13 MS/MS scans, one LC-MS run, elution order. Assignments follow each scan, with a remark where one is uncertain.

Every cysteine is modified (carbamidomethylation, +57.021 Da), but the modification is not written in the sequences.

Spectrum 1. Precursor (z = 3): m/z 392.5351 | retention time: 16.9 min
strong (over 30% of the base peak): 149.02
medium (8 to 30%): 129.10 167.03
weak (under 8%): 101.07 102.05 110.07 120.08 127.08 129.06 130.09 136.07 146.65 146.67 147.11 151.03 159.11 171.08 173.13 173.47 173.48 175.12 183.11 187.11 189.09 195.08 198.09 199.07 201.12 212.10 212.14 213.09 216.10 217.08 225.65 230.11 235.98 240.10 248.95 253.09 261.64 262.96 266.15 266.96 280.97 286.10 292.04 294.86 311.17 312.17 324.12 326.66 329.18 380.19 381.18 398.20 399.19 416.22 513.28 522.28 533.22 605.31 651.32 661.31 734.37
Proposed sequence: unidentified

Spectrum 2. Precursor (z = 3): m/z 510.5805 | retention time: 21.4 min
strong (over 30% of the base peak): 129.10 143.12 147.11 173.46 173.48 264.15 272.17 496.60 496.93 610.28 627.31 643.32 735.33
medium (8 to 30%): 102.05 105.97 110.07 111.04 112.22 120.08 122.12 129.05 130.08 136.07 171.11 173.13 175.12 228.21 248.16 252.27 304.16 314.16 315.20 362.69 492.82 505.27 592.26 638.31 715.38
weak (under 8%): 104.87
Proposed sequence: TKDPANPAPETCTK
Confidence: very likely, 90%
Alternatives: none close
Elemental formula: C63H104N18O24S; Calculated monoisotopic mass: 1528.7192 Da; Precursor mass error: +0.3 ppm; Backbone bonds with an ion: 5 of 13; Source protein: Polyamine deacetylase HDAC10 (H4Q32_018711, A0ABQ8LCZ0); Order not fixed by the main ion series: T1-N6, P9-C12
Ions assigned: y6 735.33; b6 627.31; y1-H2O 129.10; b6-NH3 610.28; y1 147.11; b7^2 362.69; immonium E 102.05; y2 248.16; b6^2 314.16; y1-NH3 130.08

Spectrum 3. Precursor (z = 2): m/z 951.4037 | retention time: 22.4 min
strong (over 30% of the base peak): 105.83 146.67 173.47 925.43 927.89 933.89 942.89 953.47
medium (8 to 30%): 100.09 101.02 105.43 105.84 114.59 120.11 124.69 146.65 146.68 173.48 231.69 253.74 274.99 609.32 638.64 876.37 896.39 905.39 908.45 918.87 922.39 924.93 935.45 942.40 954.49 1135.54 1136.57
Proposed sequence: not identified

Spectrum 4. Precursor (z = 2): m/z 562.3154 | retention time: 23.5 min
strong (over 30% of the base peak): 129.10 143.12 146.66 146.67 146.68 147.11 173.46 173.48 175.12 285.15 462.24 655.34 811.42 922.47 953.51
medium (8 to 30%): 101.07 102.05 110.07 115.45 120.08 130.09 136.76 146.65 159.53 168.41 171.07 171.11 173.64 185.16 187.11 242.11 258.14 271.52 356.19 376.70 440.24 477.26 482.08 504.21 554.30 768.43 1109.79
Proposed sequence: AVGQLTGHGGVK
Confidence: very likely, 90%
Alternatives: none close
Elemental formula: C48H82N16O15; Calculated monoisotopic mass: 1122.6146 Da; Precursor mass error: +1.5 ppm; Backbone bonds with an ion: 5 of 11; Source protein: NADH dehydrogenase [ubiquinone] 1 alpha subcomplex subunit 12 (ROHU_033580, A0A498L9Q3); Order not fixed by the main ion series: A1-V2, G3-Q4, G7-V11
Ions assigned: a2 143.12; y1-H2O 129.10; y10 953.51; y7 655.34; int. VGQ 285.15; y1 147.11; y10^2 477.26; immonium H 110.07; b2 171.11; y8 768.43; b4 356.19; y9-NH3^2 440.24; immonium Q 101.07; y6 554.30; y1-NH3 130.09

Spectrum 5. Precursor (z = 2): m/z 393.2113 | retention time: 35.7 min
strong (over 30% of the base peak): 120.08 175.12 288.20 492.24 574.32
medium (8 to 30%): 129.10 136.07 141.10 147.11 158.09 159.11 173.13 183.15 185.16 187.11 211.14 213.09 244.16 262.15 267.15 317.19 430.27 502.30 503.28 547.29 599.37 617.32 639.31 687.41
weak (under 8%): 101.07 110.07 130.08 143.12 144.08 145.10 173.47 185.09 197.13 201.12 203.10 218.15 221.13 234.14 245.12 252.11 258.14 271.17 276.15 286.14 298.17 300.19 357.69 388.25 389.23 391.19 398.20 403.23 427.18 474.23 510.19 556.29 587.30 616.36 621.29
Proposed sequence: APDVDIR
Confidence: very likely, 95%
Alternatives: none close
Elemental formula: C33H56N10O12; Calculated monoisotopic mass: 784.4079 Da; Precursor mass error: +0.2 ppm; Backbone bonds with an ion: 5 of 6; Order not fixed by the main ion series: D3-V4
Ions assigned: y2 288.20; y1 175.12; y5 617.32; y1-NH3 158.09; a2 141.10; y6^2 357.69; y2-NH3 271.17; y3 403.23

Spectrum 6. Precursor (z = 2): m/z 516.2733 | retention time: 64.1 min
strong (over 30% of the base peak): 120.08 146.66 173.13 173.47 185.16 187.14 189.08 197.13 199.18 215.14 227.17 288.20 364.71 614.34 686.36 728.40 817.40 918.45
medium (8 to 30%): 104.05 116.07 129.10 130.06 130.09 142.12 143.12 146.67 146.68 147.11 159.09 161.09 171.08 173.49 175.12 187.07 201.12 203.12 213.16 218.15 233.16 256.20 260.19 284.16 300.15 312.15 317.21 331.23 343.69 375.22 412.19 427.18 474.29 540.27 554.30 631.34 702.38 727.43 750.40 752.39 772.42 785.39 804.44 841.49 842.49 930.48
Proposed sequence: ITMPDVDLK
Confidence: very likely, 90%
Alternatives: none close
Elemental formula: C45H78N10O15S; Calculated monoisotopic mass: 1030.5369 Da; Precursor mass error: -4.7 ppm; Backbone bonds with an ion: 7 of 8; Source protein: Neuroblast differentiation-associated AHNAK isoform X1 (ROHU_014471, A0A498NSX2); Order not fixed by the main ion series: P4-D5
Ions assigned: y7 817.40; y6 686.36; b2 215.14; a2 187.14; y8 918.45; b2-H2O 197.13; y1-H2O 129.10; int. PDVD 427.18; y1 147.11; immonium M 104.05; y2 260.19; y4 474.29; y1-NH3 130.09; y3 375.22; int. PDVDL 540.27; y6^2 343.69; int. PDV 312.15

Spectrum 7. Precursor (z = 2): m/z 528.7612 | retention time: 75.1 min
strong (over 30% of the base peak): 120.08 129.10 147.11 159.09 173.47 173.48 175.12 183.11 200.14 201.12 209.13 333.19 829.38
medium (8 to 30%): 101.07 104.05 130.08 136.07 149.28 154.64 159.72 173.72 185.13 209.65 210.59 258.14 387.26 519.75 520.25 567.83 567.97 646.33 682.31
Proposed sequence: not identified

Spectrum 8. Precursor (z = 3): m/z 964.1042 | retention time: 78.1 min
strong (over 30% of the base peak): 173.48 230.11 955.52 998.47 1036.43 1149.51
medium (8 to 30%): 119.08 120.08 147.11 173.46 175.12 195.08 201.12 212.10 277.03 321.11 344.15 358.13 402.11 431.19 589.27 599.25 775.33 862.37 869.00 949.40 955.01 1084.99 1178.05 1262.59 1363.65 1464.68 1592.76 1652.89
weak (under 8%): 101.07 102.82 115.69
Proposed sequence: no reliable match

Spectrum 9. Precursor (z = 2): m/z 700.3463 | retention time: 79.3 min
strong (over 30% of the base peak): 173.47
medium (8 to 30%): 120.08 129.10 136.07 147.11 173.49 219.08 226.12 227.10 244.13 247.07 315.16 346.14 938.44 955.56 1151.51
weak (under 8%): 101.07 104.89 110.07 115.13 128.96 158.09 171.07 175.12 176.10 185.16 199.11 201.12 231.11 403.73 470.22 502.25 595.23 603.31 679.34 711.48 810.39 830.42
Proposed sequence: unassigned

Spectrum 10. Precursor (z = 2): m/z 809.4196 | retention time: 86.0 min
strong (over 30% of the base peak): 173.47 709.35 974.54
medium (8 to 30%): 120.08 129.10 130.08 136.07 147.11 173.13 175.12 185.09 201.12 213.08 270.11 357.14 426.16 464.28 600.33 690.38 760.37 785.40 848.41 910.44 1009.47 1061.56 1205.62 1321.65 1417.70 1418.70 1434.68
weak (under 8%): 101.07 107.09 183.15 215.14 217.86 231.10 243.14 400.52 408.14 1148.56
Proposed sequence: VTPDGSSPGGLWGFIK
Confidence: very likely, 85%
Alternatives: something else (long shot, 15%)
Elemental formula: C75H112N18O22; Calculated monoisotopic mass: 1616.8199 Da; Precursor mass error: +3.0 ppm; Backbone bonds with an ion: 5 of 15; Source protein: PRRC1-like protein (ROHU_009336, A0A498M377); Order not fixed by the main ion series: V1-T2, P3-D4, G5-S7, P8-W12, G13-I15
Ions assigned: y14^2 709.35; y9 974.54; a2 173.13; b2 201.12; immonium F 120.08; y1-H2O 129.10; y14 M+1 1418.70; y12 1205.62; int. PDG 270.11; y4 464.28; y14 1417.70; y1 147.11; y1-NH3 130.08; int. PDGS 357.14

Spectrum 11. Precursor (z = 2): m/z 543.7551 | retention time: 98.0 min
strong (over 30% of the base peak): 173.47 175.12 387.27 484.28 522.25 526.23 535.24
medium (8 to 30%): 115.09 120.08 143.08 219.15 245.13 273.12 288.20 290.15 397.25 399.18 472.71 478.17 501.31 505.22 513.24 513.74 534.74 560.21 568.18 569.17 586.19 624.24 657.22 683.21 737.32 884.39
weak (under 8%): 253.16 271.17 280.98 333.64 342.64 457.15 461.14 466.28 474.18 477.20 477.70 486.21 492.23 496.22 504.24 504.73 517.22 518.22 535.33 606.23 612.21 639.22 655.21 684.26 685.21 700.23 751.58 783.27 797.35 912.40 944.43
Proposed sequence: unidentified

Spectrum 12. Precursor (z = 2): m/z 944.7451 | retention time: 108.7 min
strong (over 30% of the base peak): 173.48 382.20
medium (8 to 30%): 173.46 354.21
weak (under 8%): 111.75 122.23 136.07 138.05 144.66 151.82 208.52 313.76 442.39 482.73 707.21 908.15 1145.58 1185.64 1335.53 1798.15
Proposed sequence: not identified

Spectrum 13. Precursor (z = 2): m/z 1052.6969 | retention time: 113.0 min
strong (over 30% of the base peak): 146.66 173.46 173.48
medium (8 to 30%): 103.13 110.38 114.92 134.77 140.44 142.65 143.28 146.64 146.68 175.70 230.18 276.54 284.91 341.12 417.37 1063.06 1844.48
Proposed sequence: unknown

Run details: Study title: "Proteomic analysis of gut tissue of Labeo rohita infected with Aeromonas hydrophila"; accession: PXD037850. The sample derives from Labeo rohita. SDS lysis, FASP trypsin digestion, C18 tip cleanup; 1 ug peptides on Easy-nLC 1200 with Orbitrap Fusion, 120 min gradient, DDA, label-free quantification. Conditions of this sample: material: intestine tissue; treatment: vehicle (PBS injection); time: 48 hours post infection. For digestion, trypsin was used. The instrument was Orbitrap Fusion, and the fragmentation method was HCD.